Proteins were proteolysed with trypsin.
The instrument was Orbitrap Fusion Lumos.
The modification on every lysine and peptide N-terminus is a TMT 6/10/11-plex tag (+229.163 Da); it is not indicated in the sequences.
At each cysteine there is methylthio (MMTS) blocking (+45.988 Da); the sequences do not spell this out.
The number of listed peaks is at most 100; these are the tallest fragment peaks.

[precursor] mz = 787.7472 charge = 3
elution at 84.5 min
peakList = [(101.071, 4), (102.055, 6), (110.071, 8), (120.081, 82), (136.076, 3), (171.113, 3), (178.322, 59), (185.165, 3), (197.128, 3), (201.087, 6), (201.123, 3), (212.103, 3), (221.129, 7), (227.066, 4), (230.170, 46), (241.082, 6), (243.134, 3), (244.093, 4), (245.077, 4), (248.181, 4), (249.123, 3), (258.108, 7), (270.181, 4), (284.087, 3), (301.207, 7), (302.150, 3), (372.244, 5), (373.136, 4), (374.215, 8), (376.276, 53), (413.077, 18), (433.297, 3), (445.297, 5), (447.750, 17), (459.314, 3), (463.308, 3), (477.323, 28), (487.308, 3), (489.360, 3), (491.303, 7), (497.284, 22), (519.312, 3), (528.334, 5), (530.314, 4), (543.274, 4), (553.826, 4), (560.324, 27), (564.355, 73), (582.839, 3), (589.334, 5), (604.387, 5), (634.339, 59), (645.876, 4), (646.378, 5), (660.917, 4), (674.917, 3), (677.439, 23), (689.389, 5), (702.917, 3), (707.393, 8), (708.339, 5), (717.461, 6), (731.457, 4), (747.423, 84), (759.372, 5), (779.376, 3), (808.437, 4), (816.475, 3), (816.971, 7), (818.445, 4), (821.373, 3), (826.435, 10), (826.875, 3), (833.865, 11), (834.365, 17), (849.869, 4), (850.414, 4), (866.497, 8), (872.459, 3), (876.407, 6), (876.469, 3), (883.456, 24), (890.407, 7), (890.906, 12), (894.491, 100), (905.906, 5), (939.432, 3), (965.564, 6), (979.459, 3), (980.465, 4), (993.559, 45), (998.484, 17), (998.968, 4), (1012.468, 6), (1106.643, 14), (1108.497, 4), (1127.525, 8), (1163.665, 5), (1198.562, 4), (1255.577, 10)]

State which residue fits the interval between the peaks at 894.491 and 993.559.
The distance between the peaks is 99.068, which fits the residue mass of valine (V), 99.068.

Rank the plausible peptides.
AAFDIFVLGAEDGCISTK
How sure: very high

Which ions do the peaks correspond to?
894.491 → b6
747.423 → b5
120.081 → imm. F
564.355 → y3
634.339 → b4
376.276 → y1
230.170 → intact tag
993.559 → b7
477.323 → y2
883.456 → y6
677.439 → y4
998.484 → y7
1106.643 → b8
826.435 → y5
1255.577 → y10
1127.525 → y8
866.497 → a6
258.108 → internal-GAE
301.207 → b1
965.564 → a7
102.055 → imm. E
201.087 → internal-AE
1163.665 → b9
372.244 → b2
1198.562 → y9
373.136 → internal-GAED
980.465 → y7-H2O
227.066 → internal-ED-H2O
245.077 → internal-ED
270.181 → internal-VLG
519.312 → b3
459.314 → y2-H2O
201.123 → internal-IS
171.113 → internal-LG

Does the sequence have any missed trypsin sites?
Zero.

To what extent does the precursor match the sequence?
m/z calculated: 787.7460. Resulting error: +1.5 ppm.